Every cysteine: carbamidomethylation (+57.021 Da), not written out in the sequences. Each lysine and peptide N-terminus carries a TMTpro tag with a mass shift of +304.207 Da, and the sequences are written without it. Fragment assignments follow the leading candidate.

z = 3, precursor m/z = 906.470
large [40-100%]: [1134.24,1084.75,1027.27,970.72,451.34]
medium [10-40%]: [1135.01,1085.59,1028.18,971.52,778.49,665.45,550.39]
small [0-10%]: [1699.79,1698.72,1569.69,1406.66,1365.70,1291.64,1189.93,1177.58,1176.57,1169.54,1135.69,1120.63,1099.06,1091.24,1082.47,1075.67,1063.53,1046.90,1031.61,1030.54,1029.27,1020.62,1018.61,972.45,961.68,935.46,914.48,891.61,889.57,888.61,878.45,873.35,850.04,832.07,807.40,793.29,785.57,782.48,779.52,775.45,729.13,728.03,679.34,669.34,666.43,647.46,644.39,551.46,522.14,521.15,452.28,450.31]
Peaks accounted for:
| m/z | ion |
|---|---|
| 970.72 | b13²⁺ |
| 1134.24 | b16²⁺ |
| 1084.75 | b15²⁺ |
| 451.34 | y1 |
| 1027.27 | b14²⁺ |
| 665.45 | y3 |
| 778.49 | y4 |
| 550.39 | y2 |
| 452.28 | y1 isotope |
| 850.04 | b11²⁺ |
| 666.43 | y3 isotope |
| 1176.57 | b7 |
| 779.52 | y4 isotope |
| 807.40 | b4 |
| 935.46 | b5 |
| 1291.64 | b8 |
| 1063.53 | b6 |
| 891.61 | y5 |
| 1177.58 | b7 isotope |
| 1698.72 | b11 |
| 1569.69 | b10 |
| 1406.66 | b9 |
| 1699.79 | b11 isotope |
| 551.46 | y2 isotope |
| 679.34 | b3 |
Candidates: {"DQMQQQLN[+0.9840]DYEQLLDVK": "probable"}
Mods: deamidation on N8; Elemental formula: C105[13C]14H191N25[15N]4O40S; Cleavages seen: 14 of 16; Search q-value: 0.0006; Protein's organism: Homo sapiens; Residues whose order the peaks leave open: D1-M3

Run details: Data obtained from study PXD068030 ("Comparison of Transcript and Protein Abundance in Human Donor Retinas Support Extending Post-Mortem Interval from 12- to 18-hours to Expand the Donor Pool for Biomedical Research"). The sample material stems from Homo sapiens. Sample conditions: material: retina (macular punch inferior to fovea); mixed in multiplex: post-mortem interval 12 h and 18 h, 7 donors; fraction: high pH fraction 22% acetonitrile. The peptides come from proteins digested with trypsin. Tandem mass spectra were obtained on Orbitrap Eclipse by means of CID fragmentation. Fragment m/z values are accurate only to about 0.5.